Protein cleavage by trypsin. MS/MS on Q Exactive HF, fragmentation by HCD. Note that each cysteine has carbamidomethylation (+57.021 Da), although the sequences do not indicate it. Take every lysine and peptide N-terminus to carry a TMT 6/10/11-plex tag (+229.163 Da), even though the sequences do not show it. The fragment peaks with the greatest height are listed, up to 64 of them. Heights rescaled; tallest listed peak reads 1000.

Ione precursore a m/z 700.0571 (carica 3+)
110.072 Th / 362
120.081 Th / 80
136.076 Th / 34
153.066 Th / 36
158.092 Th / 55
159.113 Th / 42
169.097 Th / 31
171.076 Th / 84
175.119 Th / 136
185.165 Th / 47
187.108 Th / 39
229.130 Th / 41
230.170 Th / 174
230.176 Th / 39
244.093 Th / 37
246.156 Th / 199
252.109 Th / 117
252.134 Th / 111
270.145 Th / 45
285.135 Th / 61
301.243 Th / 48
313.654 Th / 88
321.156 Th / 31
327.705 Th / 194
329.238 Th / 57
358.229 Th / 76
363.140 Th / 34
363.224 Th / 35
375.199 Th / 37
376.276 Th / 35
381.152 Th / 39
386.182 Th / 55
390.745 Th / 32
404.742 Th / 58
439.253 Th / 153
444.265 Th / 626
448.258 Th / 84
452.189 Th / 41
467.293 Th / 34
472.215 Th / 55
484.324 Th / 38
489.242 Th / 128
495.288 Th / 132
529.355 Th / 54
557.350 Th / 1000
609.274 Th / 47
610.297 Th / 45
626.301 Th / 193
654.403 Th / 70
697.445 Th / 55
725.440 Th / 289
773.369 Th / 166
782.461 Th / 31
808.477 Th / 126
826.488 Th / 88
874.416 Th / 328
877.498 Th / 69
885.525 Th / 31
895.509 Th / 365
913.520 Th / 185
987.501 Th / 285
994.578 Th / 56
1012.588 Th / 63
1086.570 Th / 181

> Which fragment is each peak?
b3 (557.350), b2 (444.265), b7-H2O (895.509), imm(H) (110.072), y7 (874.416), b5 (725.440), y8 (987.501), y2 (246.156), y5 (626.301), b7 (913.520), y9 (1086.570), intact tag (230.170), y6 (773.369), y1 (175.119), y4 (489.242), b6-H2O (808.477), HN internal (252.109), PAT-H2O internal (252.134), b6 (826.488), y5++ (313.654), imm(F) (120.081), b4 (654.403), b8 (1012.588), FH internal (285.135), b1 (329.238), b8-H2O (994.578), a5 (697.445), TFH internal (386.182), y4-NH3 (472.215), y1-NH3 (158.092), a3 (529.355), a1 (301.243), y5-NH3 (609.274), PAT internal (270.145), SV-CO internal (159.113), HNEA internal (452.189), y2-NH3 (229.130), HNE internal (381.152), SV internal (187.108), NE internal (244.093), y3 (375.199), HNE-H2O internal (363.140), a7 (885.525), PA internal (169.097)

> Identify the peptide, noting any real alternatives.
{"VDLPATSVVITFHNEAR": "99%"}